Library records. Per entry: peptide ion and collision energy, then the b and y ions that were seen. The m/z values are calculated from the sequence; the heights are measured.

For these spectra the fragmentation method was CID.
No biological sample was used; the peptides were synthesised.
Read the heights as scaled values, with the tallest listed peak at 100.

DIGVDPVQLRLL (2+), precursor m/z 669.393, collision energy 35
pk 229.118 13 = b2
pk 245.186 4 = y2
pk 286.140 18 = b3
pk 385.208 29 = b4
pk 401.287 24 = y3
pk 419.779 9 = y7²⁺
pk 477.293 7 = y8²⁺
pk 500.235 29 = b5
pk 514.371 25 = y4
pk 526.827 11 = y9²⁺
pk 547.304 18 = b10²⁺
pk 555.338 78 = y10²⁺
pk 597.288 15 = b6
pk 603.846 51 = b11²⁺
pk 611.880 76 = y11²⁺
pk 642.430 40 = y5
pk 696.356 15 = b7
pk 741.498 4 = y6
pk 824.415 22 = b8
pk 838.551 80 = y7
pk 937.499 22 = b9
pk 953.578 100 = y8
pk 1052.646 7 = y9
pk 1093.600 15 = b10
pk 1109.668 20 = y10

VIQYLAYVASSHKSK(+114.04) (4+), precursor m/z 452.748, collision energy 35
pk 213.160 12 = b2
pk 261.156 1 = y1
pk 263.140 2 = y6³⁺
pk 319.842 8 = y8³⁺
pk 341.218 9 = b3
pk 348.188 1 = y2
pk 350.690 2 = y5²⁺
pk 374.196 45 = y9³⁺
pk 394.206 8 = y6²⁺
pk 397.875 15 = y10³⁺
pk 429.725 38 = y7²⁺
pk 435.570 5 = y11³⁺
pk 476.283 5 = y3
pk 479.259 54 = y8²⁺
pk 487.601 2 = b13³⁺
pk 489.925 6 = y12³⁺
pk 504.282 21 = b4
pk 532.611 94 = y13³⁺
pk 560.791 94 = y9²⁺
pk 570.305 20 = y14³⁺
pk 596.309 100 = y10²⁺
pk 613.342 1 = y4
pk 617.366 18 = b5
pk 652.852 5 = y11²⁺
pk 688.403 16 = b6
pk 734.383 3 = y12²⁺
pk 851.466 6 = b7

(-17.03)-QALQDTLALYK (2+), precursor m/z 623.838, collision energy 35
pk 296.160 17 = b3
pk 310.176 73 = y2
pk 412.232 4 = y7²⁺
pk 423.260 48 = y3
pk 424.219 35 = b4
pk 476.261 32 = y8²⁺
pk 494.297 54 = y4
pk 532.803 30 = y9²⁺
pk 539.246 26 = b5
pk 568.322 6 = y10²⁺
pk 607.381 42 = y5
pk 640.294 27 = b6
pk 708.429 31 = y6
pk 753.378 16 = b7
pk 823.456 91 = y7
pk 824.415 100 = b8
pk 937.499 80 = b9
pk 951.515 10 = y8
pk 1100.562 37 = b10

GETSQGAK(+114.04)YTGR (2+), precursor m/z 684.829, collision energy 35
pk 232.140 11 = y2
pk 288.119 6 = b3
pk 333.188 25 = y3
pk 375.151 4 = b4
pk 405.217 3 = y6²⁺
pk 496.251 74 = y4
pk 497.757 6 = y8²⁺
pk 503.210 8 = b5
pk 541.273 39 = y9²⁺
pk 560.231 3 = b6
pk 569.262 1 = b10²⁺
pk 591.797 78 = y10²⁺
pk 597.773 6 = b11²⁺
pk 631.268 7 = b7
pk 656.318 7 = y11²⁺
pk 738.389 46 = y5
pk 809.426 25 = y6
pk 866.448 100 = y7
pk 873.406 36 = b8
pk 994.506 20 = y8
pk 1036.469 18 = b9
pk 1081.538 8 = y9
pk 1137.517 11 = b10
pk 1182.586 2 = y10
pk 1194.539 2 = b11

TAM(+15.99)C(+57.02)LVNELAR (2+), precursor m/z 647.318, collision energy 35
pk 246.156 10 = y2
pk 301.666 1 = y5²⁺
pk 320.127 2 = b3
pk 359.240 13 = y3
pk 480.158 4 = b4
pk 488.283 11 = y4
pk 561.276 100 = y9²⁺
pk 593.242 13 = b5
pk 596.794 4 = y10²⁺
pk 602.326 42 = y5
pk 692.311 17 = b6
pk 701.394 32 = y6
pk 806.354 4 = b7
pk 814.478 12 = y7
pk 935.396 5 = b8
pk 974.509 27 = y8
pk 1048.480 8 = b9
pk 1119.517 7 = b10
pk 1121.544 4 = y9

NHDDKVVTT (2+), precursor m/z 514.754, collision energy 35
pk 221.113 13 = y2
pk 241.585 1 = b4²⁺
pk 252.109 14 = b2
pk 320.182 2 = y3
pk 355.167 2 = b6²⁺
pk 367.136 5 = b3
pk 389.203 19 = y7²⁺
pk 404.701 11 = b7²⁺
pk 419.250 2 = y4
pk 455.225 100 = b8²⁺
pk 457.733 18 = y8²⁺
pk 482.163 8 = b4
pk 547.345 1 = y5
pk 610.258 4 = b5
pk 662.372 5 = y6
pk 709.326 7 = b6
pk 777.399 22 = y7
pk 808.395 24 = b7
pk 909.442 10 = b8

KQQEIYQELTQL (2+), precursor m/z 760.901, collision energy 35
pk 257.161 2 = b2
pk 260.160 15 = y2
pk 361.208 25 = y3
pk 385.219 3 = b3
pk 474.292 14 = y4
pk 514.262 11 = b4
pk 524.259 5 = b8²⁺
pk 580.801 20 = b9²⁺
pk 603.335 19 = y5
pk 627.346 100 = b5
pk 631.325 44 = b10²⁺
pk 695.354 78 = b11²⁺
pk 731.393 37 = y6
pk 790.409 54 = b6
pk 894.457 76 = y7
pk 918.468 40 = b7
pk 1007.541 9 = y8
pk 1047.510 41 = b8
pk 1136.583 4 = y9
pk 1160.595 90 = b9
pk 1261.642 80 = b10
pk 1264.642 5 = y10

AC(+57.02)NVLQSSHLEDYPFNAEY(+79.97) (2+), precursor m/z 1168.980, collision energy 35
pk 391.090 3 = y2
pk 445.186 3 = b4
pk 462.127 8 = y3
pk 558.270 4 = b5
pk 576.170 3 = y4
pk 677.806 2 = b12²⁺
pk 686.329 3 = b6
pk 723.239 3 = y5
pk 773.361 2 = b7
pk 820.291 100 = y6
pk 881.399 2 = b15²⁺
pk 946.891 2 = y15²⁺
pk 973.939 5 = b17²⁺
pk 983.355 25 = y7
pk 997.452 8 = b9
pk 1038.460 27 = b18²⁺
pk 1053.446 2 = y17²⁺
pk 1098.382 15 = y8
pk 1110.536 6 = b10
pk 1133.462 4 = y18²⁺
pk 1227.424 3 = y9
pk 1239.579 17 = b11
pk 1340.508 5 = y10
pk 1354.606 27 = b12
pk 1477.567 3 = y11
pk 1517.669 96 = b13
pk 1564.599 5 = y12
pk 1614.722 2 = b14
pk 1651.631 9 = y13
pk 1761.790 8 = b15
pk 1875.833 5 = b16
pk 1892.774 2 = y15
pk 1946.870 8 = b17

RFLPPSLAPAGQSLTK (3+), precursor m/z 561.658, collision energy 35
pk 248.160 1 = y2
pk 401.227 92 = y8²⁺
pk 406.245 17 = b7²⁺
pk 417.261 2 = b3
pk 436.745 9 = y9²⁺
pk 441.763 100 = b8²⁺
pk 448.277 2 = y4
pk 490.290 6 = b9²⁺
pk 514.314 2 = b4
pk 525.808 11 = b10²⁺
pk 554.319 2 = b11²⁺
pk 576.335 1 = y5
pk 618.348 2 = b12²⁺
pk 633.357 9 = y6
pk 661.864 2 = b13²⁺
pk 698.398 4 = b6
pk 704.394 3 = y7
pk 718.406 7 = b14²⁺
pk 768.930 6 = b15²⁺
pk 801.446 71 = y8
pk 811.482 8 = b7
pk 872.484 3 = y9
pk 882.520 32 = b8

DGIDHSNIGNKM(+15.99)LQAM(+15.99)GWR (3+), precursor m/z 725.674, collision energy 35
pk 283.131 8 = y4²⁺
pk 286.140 8 = b3
pk 401.167 8 = b4
pk 418.220 33 = y3
pk 538.226 50 = b5
pk 565.255 42 = y4
pk 576.786 42 = y9²⁺
pk 625.258 50 = b6
pk 633.808 33 = y10²⁺
pk 636.292 75 = y5
pk 649.793 33 = b12²⁺
pk 662.318 92 = y11²⁺
pk 706.335 58 = b13²⁺
pk 718.860 33 = y12²⁺
pk 739.301 25 = b7
pk 764.351 58 = y6
pk 775.882 33 = y13²⁺
pk 805.883 17 = b15²⁺
pk 819.398 100 = y14²⁺
pk 852.385 67 = b8
pk 877.435 58 = y7
pk 879.401 50 = b16²⁺
pk 887.927 33 = y15²⁺
pk 907.912 8 = b17²⁺
pk 909.406 25 = b9
pk 945.441 92 = y16²⁺
pk 1001.983 25 = y17²⁺
pk 1023.449 33 = b10
pk 1024.470 58 = y8
pk 1151.544 33 = b11
pk 1152.565 33 = y9